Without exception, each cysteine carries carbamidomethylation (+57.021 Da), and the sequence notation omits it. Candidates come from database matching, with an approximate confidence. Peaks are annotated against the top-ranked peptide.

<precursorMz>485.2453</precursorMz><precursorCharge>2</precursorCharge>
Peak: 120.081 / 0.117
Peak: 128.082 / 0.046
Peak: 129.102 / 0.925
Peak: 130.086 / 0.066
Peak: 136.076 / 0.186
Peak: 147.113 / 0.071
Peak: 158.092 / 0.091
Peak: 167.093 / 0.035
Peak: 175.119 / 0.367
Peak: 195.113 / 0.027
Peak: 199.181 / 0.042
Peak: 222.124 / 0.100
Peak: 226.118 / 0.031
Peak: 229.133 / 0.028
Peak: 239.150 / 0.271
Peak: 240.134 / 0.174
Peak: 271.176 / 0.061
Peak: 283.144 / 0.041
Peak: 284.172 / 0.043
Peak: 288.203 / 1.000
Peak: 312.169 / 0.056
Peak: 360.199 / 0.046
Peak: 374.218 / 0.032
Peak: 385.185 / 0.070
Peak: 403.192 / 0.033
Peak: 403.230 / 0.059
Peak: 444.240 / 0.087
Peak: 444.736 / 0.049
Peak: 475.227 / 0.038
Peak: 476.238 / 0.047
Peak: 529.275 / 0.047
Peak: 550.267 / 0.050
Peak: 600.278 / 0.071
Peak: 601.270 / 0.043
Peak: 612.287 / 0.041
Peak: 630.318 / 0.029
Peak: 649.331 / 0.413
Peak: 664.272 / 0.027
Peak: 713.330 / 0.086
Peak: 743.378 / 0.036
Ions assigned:
175.12: y(1) +R
288.20: y(2) +L
403.23: y(3) +D
550.27: y(4) +M(ox)
713.33: y(5) +Y
158.09: y(1)-NH3
271.18: y(2)-NH3
649.33: y(5)-CH4SO
239.15: b(2)-H2O
240.13: b(2)-NH3
664.27: b(5)-H2O
476.24: prec-H2O 2+
136.08: immonium Y
Peptide call: QKYM(ox)DLR (prob. 99%)
Mods: oxidation on M4
Elemental formula: C41H68N12O13S
Monoisotopic mass: 968.4750 Da
Precursor error: +1.1 ppm
Matched intensity: 56%
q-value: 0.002
Protein: Large ribosomal subunit protein uL29 (rpmC, Q73PM4)
Residues: 24-30
Organism: Treponema denticola
Neutral mass: 968.476 Da
Order not fixed by the main ion series: Q1-K2

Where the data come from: The sample analysed here came from Treponema denticola ATCC 35405. Sample conditions: strain: ATCC 35405. The proteins had been digested by trypsin. The data come from Q Exactive.